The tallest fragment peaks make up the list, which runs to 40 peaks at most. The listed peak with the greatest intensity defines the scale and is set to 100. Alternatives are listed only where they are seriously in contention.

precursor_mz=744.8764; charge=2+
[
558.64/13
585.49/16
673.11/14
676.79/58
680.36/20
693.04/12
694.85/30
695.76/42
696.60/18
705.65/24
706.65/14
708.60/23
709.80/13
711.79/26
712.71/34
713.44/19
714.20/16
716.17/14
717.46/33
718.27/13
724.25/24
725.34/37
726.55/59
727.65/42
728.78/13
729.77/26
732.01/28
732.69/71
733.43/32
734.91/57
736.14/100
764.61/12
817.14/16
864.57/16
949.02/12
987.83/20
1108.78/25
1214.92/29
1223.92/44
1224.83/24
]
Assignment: HKDTQDYVGAVAGK - 99%
Explained intensity: 31%
Precursor neutral mass: 1487.738 Da
Assigned peaks: 558.64 b10^2+; 676.79 y13^2+; 708.60 b6-17; 736.14 precursor-18^2+; 764.61 y8; 987.83 b8; 1108.78 y11; 1214.92 b11; 1223.92 y12; 1224.83 y12 isotope

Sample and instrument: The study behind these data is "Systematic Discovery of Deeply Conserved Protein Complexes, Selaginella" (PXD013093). Sampled organism(s): Selaginella moellendorffii. Conditions of this sample: run type: fraction series; material: green tissue; extract: native protein extract, size exclusion chromatography; fraction: SEC fraction 05. Protease used: trypsin. For these measurements the instrument was Orbitrap Fusion Lumos. Low-resolution MS/MS; allow 0.5 m/z on fragment masses.